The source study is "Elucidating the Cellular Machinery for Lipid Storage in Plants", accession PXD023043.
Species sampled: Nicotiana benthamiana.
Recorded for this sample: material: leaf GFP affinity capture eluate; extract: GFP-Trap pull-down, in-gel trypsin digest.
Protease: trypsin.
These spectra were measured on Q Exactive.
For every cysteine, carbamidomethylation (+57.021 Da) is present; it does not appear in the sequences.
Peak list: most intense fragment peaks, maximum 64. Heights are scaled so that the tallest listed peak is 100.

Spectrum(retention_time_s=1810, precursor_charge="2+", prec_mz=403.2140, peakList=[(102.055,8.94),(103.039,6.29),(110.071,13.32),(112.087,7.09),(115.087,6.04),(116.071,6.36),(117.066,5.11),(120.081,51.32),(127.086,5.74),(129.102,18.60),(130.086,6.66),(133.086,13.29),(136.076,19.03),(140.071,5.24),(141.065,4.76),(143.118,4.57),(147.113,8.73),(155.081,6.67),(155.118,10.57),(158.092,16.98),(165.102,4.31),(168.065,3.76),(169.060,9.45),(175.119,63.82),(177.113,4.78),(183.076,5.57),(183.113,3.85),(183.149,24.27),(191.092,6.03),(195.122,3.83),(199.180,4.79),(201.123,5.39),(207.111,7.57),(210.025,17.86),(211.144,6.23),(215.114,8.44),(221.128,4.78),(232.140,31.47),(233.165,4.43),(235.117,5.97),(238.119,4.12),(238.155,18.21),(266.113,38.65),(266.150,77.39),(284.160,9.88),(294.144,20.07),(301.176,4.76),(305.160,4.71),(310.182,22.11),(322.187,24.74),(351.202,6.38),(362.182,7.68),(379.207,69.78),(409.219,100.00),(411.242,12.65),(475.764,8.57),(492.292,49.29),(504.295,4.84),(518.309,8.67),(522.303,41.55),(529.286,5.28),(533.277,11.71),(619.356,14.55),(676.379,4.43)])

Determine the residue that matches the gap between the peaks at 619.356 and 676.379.
Measured gap 57.023 versus residue mass 57.021: a match to glycine (G).

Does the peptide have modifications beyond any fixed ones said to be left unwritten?
No modification to report.

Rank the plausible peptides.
{"EGPLSFR": "99%"}

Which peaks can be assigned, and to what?
ion	m/z
y1	175.119
y2	322.187
y3	409.219
y4	522.303
y5	619.356
y5++	310.182
y6	676.379
y1-NH3	158.092
y2-NH3	305.160
y4-H2O	504.295
y5-H2O++	301.176
b2-H2O	169.060
b3-H2O	266.113
a1	102.055
internal GP-CO	127.086
internal GP	155.081
internal LS-H2O	183.113
internal PL-CO	183.149
internal LS	201.123
internal PL	211.144
imm. R-NH3	112.087
imm. F	120.081

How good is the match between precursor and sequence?
The error is +0.6 ppm relative to the theoretical m/z of 403.2138.